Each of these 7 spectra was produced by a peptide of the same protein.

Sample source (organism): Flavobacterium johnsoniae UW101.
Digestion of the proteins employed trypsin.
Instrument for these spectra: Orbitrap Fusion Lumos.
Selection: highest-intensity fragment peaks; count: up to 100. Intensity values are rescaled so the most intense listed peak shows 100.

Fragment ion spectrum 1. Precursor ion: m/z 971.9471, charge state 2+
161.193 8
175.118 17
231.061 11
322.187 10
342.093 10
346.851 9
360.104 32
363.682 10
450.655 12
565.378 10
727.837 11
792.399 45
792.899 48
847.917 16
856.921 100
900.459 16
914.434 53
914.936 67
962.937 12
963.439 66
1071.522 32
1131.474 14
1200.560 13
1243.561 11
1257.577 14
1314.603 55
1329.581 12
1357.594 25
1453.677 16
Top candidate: DDEIRGGEGNSINYTFR, probability 99%
Annotation:
  175.118 y1 +R
  322.187 y2 +F
  900.459 y7
  1071.522 y9 +GN
  1200.560 y10 +E
  1257.577 y11 +G
  1314.603 y12 +G
  792.399 y14++ +IR
  856.921 y15++ +E
  914.434 y16++ +D
  231.061 b2 +DD
  360.104 b3 +E
  1243.561 b12
  1357.594 b13 +N
  1453.677 y13-NH3
  847.917 y15-H2O++
  342.093 b3-H2O
  962.937 precursor-H2O++
  963.439 precursor-NH3++
  792.899 y14++ isotope
  914.936 y16++ isotope

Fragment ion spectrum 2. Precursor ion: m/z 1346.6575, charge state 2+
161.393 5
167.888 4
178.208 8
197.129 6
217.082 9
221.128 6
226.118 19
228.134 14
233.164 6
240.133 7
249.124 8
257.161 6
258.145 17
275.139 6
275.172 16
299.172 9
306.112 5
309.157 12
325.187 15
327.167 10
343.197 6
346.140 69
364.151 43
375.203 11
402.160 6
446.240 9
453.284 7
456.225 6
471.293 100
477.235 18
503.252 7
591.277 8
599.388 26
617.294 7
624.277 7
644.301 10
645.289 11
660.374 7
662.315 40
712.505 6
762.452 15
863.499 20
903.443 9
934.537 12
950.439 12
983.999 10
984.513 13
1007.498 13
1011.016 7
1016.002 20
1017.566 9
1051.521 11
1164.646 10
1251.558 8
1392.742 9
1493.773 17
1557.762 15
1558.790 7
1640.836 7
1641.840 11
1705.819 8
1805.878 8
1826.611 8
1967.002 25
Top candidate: DTFLNAPQTFTNNFM[Oxidation]ATYKPVQK, probability 99%
Annotation:
  275.172 y2 +QK
  471.293 y4 +PV
  599.388 y5 +K
  762.452 y6 +Y
  863.499 y7 +T
  934.537 y8 +A
  1557.762 y13
  1805.878 y15 +TF
  903.443 y15++
  1016.002 y17++ +PQ
  1051.521 y18++ +A
  217.082 b2 +DT
  364.151 b3 +F
  477.235 b4 +L
  591.277 b5 +N
  662.315 b6 +A
  257.161 y2-H2O
  258.145 y2-NH3
  453.284 y4-H2O
  1017.566 y9-CH4SO
  1164.646 y10-CH4SO
  1493.773 y13-CH4SO
  1640.836 y14-CH4SO
  1967.002 y17-CH4SO
  983.999 y17-CH4SO++
  1007.498 y17-NH3++
  346.140 b3-H2O
  644.301 b6-H2O
  645.289 b6-NH3
  197.129 int PV
  221.128 int TF-CO
  226.118 int PQ
  228.134 int LN
  249.124 int TF
  299.172 int LNA
  309.157 int PQT-H2O
  325.187 int PVQ
  327.167 int PQT
  375.203 int FLN
  446.240 int FLNA
  1641.840 y14-CH4SO isotope

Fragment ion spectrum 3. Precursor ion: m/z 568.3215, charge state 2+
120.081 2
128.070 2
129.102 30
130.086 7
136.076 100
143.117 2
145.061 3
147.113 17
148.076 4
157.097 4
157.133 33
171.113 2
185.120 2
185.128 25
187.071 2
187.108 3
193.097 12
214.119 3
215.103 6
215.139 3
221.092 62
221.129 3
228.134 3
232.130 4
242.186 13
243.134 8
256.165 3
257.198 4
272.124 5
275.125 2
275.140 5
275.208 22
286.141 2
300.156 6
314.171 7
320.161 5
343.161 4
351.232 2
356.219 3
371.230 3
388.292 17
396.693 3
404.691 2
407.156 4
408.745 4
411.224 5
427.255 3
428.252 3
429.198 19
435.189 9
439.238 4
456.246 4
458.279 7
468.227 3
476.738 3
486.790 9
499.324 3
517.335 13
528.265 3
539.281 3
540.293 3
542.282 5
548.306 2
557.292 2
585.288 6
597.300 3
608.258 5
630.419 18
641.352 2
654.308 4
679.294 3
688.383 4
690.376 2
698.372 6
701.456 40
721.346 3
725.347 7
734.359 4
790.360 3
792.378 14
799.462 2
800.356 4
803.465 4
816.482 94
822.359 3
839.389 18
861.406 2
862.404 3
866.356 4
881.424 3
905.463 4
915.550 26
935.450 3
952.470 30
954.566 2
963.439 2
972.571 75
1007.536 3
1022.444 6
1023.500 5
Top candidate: YGVDALEIKK, probability 99%
Annotation:
  147.113 y1 +K
  275.208 y2 +K
  388.292 y3 +I
  517.335 y4 +E
  630.419 y5 +L
  701.456 y6 +A
  351.232 y6++
  816.482 y7 +D
  408.745 y7++
  915.550 y8 +V
  458.279 y8++
  972.571 y9 +G
  486.790 y9++
  221.092 b2 +YG
  320.161 b3 +V
  435.189 b4 +D
  129.102 y1-H2O
  130.086 y1-NH3
  257.198 y2-H2O
  499.324 y4-H2O
  799.462 y7-NH3
  954.566 y9-H2O
  193.097 a2
  157.097 int GV
  187.071 int DA
  187.108 int VD-CO
  215.103 int VD
  215.139 int LE-CO
  242.186 int IK
  243.134 int LE
  272.124 int GVD
  286.141 int VDA
  300.156 int DAL
  314.171 int ALE
  343.161 int GVDA
  356.219 int LEI
  371.230 int EIK
  427.255 int ALEI
  429.198 int DALE
  136.076 imm Y
Looks chimeric with: AILNADQYTK (2+, m/z 568.80): b2 185.128, y3 411.224, y4 539.281, y5 654.308, y6 725.347, y7 839.389, y8 952.470

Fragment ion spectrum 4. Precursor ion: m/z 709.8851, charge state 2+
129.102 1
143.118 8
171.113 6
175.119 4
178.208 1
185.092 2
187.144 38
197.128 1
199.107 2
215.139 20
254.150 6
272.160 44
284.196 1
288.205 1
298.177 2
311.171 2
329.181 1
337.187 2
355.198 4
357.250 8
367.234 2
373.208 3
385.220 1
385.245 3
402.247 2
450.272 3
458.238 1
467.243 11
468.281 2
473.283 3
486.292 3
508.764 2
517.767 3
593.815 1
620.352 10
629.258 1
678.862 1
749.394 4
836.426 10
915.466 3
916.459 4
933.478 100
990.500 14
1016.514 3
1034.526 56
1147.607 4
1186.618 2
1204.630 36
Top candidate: TLGITPSEFANLR, probability 99%
Annotation:
  175.119 y1 +R
  288.205 y2 +L
  402.247 y3 +N
  473.283 y4 +A
  620.352 y5 +F
  749.394 y6 +E
  836.426 y7 +S
  933.478 y8 +P
  467.243 y8++
  1034.526 y9 +T
  517.767 y9++
  1147.607 y10 +I
  1204.630 y11 +G
  215.139 b2 +TL
  272.160 b3 +G
  385.245 b4 +I
  486.292 b5 +T
  385.220 y3-NH3
  915.466 y8-H2O
  916.459 y8-NH3
  458.238 y8-H2O++
  1016.514 y9-H2O
  508.764 y9-H2O++
  1186.618 y11-H2O
  593.815 y11-H2O++
  197.128 b2-H2O
  254.150 b3-H2O
  367.234 b4-H2O
  468.281 b5-H2O
  187.144 a2
  357.250 a4
  143.118 int LG-CO
  171.113 int LG
  185.092 int PS
  199.107 int TP
  284.196 int LGI

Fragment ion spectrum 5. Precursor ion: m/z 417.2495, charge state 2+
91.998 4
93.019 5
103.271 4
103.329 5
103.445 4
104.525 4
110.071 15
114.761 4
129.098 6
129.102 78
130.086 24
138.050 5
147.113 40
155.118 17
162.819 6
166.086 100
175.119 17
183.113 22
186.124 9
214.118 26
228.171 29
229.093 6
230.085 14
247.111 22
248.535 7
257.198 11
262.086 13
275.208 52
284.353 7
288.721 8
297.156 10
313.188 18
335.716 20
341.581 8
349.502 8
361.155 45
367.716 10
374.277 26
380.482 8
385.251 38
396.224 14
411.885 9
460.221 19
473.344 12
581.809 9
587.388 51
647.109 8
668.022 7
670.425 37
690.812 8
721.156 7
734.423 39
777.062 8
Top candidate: VM[Oxidation]NVVKK, probability 99%
Annotation:
  147.113 y1 +K
  275.208 y2 +K
  374.277 y3 +V
  473.344 y4 +V
  587.388 y5 +N
  734.423 y6 +M[Oxidation]
  367.716 y6++
  247.111 b2 +VM[Oxidation]
  361.155 b3 +N
  460.221 b4 +V
  129.102 y1-H2O
  130.086 y1-NH3
  257.198 y2-H2O
  670.425 y6-CH4SO
  335.716 y6-CH4SO++
  183.113 b2-CH4SO
  297.156 b3-CH4SO
  396.224 b4-CH4SO
  385.251 precursor-CH4SO++
  313.188 int NVV

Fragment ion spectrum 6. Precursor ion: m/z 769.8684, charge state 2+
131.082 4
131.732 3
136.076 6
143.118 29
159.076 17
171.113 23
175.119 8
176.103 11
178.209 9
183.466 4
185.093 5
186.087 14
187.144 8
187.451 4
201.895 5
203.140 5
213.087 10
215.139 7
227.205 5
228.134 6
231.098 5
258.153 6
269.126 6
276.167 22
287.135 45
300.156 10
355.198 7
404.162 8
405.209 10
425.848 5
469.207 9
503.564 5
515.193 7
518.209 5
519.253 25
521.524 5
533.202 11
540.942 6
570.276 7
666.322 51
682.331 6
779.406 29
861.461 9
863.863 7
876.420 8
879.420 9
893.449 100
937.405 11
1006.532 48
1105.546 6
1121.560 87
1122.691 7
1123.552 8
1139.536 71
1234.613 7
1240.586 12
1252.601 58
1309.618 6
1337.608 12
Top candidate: TGQMDINIFNETR, probability 99%
Annotation:
  175.119 y1 +R
  276.167 y2 +T
  405.209 y3 +E
  519.253 y4 +N
  666.322 y5 +F
  779.406 y6 +I
  893.449 y7 +N
  1006.532 y8 +I
  1121.560 y9 +D
  1252.601 y10 +M
  159.076 b2 +TG
  287.135 b3 +Q
  533.202 b5 +MD
  258.153 y2-H2O
  876.420 y7-NH3
  269.126 b3-H2O
  515.193 b5-H2O
  131.082 a2
  186.087 int GQ
  213.087 int ET-H2O
  228.134 int IN
  231.098 int ET

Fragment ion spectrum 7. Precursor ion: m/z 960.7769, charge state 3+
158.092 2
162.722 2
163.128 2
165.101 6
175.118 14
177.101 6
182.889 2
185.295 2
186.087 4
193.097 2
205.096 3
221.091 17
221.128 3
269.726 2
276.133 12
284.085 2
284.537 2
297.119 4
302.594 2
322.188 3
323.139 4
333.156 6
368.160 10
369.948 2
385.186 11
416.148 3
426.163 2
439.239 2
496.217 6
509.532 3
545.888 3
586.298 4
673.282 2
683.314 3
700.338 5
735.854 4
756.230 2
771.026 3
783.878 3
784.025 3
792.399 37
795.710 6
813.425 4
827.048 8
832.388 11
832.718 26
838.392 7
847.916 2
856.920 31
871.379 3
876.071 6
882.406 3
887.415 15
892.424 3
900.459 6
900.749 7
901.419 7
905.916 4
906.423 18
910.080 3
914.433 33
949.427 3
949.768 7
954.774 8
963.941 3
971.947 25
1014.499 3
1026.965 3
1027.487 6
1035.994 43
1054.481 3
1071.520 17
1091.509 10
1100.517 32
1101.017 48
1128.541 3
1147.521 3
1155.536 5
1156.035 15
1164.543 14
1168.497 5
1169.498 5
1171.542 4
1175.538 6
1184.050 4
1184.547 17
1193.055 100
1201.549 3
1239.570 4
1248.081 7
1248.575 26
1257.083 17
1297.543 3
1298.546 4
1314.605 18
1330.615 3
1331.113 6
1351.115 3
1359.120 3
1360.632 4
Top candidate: YGFQGQEKDDEIRGGEGNSINYTFR, probability 99%
Annotation:
  175.118 y1 +R
  322.188 y2 +F
  586.298 y4 +YT
  700.338 y5 +N
  813.425 y6 +I
  900.459 y7 +S
  1014.499 y8 +N
  1071.520 y9 +G
  1314.605 y12 +GGE
  735.854 y13++ +R
  792.399 y14++ +I
  856.920 y15++ +E
  914.433 y16++ +D
  971.947 y17++ +D
  1035.994 y18++ +K
  1100.517 y19++ +E
  1164.543 y20++ +Q
  1193.055 y21++ +G
  1257.083 y22++ +Q
  838.392 y22+++
  1330.615 y23++ +F
  887.415 y23+++
  1359.120 y24++ +G
  906.423 y24+++
  221.091 b2 +YG
  368.160 b3 +F
  496.217 b4 +Q
  1168.497 b10
  1297.543 b11 +E
  158.092 y1-NH3
  683.314 y5-NH3
  1239.570 y11-H2O
  847.916 y15-H2O++
  905.916 y16-NH3++
  1027.487 y18-NH3++
  1091.509 y19-H2O++
  1155.536 y20-H2O++
  1156.035 y20-NH3++
  1184.050 y21-H2O++
  1184.547 y21-NH3++
  1248.081 y22-H2O++
  1248.575 y22-NH3++
  193.097 a2
  954.774 precursor-H2O+++
  177.101 int GF-CO
  186.087 int QG
  205.096 int GF
  276.133 int FQ
  333.156 int GFQ
  1101.017 y19++ isotope
  1169.498 b10 isotope
  1298.546 b11 isotope
  1331.113 y23++ isotope

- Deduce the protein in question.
  Uncharacterized protein (Fjoh_0609, A5FMC3).

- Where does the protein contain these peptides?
  YGFQGQEKDDEIRGGEGNSINYTFR (15-39), DDEIRGGEGNSINYTFR (23-39), YGVDALEIKK (94-103), TLGITPSEFANLR (120-132), DTFLNAPQTFTNNFMATYKPVQK (133-155), VMNVVKK (183-189), TGQMDINIFNETR (219-231).

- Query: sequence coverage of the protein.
  Residues covered: 91; residues in the protein: 333; coverage: 27%.